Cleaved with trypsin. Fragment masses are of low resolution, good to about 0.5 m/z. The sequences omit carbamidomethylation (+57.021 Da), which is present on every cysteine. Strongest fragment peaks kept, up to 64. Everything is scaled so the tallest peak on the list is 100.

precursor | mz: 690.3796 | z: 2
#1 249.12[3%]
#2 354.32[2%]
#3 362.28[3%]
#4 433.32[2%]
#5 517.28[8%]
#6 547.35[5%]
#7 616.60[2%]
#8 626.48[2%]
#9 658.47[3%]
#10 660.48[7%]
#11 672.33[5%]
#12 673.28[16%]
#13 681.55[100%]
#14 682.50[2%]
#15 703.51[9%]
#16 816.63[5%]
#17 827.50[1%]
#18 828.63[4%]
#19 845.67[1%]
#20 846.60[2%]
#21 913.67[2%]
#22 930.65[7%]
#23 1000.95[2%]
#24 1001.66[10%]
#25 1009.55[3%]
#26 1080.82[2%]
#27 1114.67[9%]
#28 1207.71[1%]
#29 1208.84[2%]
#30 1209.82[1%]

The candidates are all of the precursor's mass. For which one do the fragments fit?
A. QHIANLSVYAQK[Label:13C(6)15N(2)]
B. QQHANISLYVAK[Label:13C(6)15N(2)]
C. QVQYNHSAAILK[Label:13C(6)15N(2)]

Chosen: A (QHIANLSVYAQK[Label:13C(6)15N(2)]).

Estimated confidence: high
Interpreted peaks:
* 354.32 = y3
* 517.28 = y4
* 616.60 = y5
* 703.51 = y6
* 816.63 = y7
* 930.65 = y8
* 1001.66 = y9
* 1114.67 = y10
* 249.12 = b2-NH3
* 362.28 = b3-NH3
* 433.32 = b4-NH3
* 547.35 = b5-NH3
* 660.48 = b6-NH3
* 846.60 = b8-NH3
* 1009.55 = b9-NH3
* 1207.71 = b11-H2O
* 1208.84 = b11-NH3
* 681.55 = precursor-H2O²⁺
* 1209.82 = b11-NH3 iso1